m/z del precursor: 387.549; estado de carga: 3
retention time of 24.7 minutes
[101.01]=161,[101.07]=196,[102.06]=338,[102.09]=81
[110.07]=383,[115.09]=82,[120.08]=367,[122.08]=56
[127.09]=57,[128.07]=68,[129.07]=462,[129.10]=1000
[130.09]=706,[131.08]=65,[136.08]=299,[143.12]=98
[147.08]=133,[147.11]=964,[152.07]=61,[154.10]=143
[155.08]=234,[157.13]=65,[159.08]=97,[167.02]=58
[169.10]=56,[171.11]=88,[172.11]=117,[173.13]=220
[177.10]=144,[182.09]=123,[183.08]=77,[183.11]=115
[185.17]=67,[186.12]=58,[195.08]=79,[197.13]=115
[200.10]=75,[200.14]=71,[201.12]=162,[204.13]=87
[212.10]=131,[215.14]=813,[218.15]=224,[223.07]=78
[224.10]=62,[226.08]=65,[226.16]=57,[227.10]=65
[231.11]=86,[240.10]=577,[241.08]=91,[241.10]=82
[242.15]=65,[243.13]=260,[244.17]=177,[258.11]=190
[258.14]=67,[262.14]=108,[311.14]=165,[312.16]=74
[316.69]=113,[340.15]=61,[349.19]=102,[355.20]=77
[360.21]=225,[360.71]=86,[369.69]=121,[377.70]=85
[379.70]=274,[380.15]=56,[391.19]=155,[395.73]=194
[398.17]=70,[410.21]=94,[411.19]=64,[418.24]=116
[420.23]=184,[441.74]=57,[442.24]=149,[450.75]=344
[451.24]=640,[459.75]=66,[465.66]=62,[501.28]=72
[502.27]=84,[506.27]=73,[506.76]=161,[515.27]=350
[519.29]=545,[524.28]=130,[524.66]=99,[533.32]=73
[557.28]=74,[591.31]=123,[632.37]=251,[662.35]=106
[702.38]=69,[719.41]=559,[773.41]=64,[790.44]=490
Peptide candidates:
- IEQASLTRDK | 99%
Mods: none
Matched intensity: 56%
Cleavages seen: 8 of 9
Order not shown by the fragments: I1-E2
Assignments:
- y1-H2O, 129.10
- y1, 147.11
- a2, 215.14
- y1-NH3, 130.09
- y8-NH3++, 451.24
- EQ-H2O internal, 240.10
- y6, 719.41
- y4, 519.29
- y7, 790.44
- y9-H2O++, 515.27
- y8-H2O++, 450.75
- imm E, 102.06
- b2, 243.13
- y5, 632.37
- y6++, 360.21
- SL-CO internal, 173.13
- imm Q, 101.07
- y7++, 395.73
- EQ internal, 258.11
- SL internal, 201.12
- QA-CO internal, 172.11
- y3, 418.24
- SL-H2O internal, 183.11
- y5++, 316.69
- y2, 262.14
- AS internal, 159.08
- QA internal, 200.10
- y4-H2O, 501.28
- y6-NH3, 702.38
- y8++, 459.75
- AS-CO internal, 131.08

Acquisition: The analysed material came from Homo sapiens. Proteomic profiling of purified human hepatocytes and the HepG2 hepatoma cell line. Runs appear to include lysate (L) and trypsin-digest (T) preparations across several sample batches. Conditions of this sample: method: Q Exactive, LC-MS/MS. Digestion of the proteins employed trypsin. Fragmented by HCD.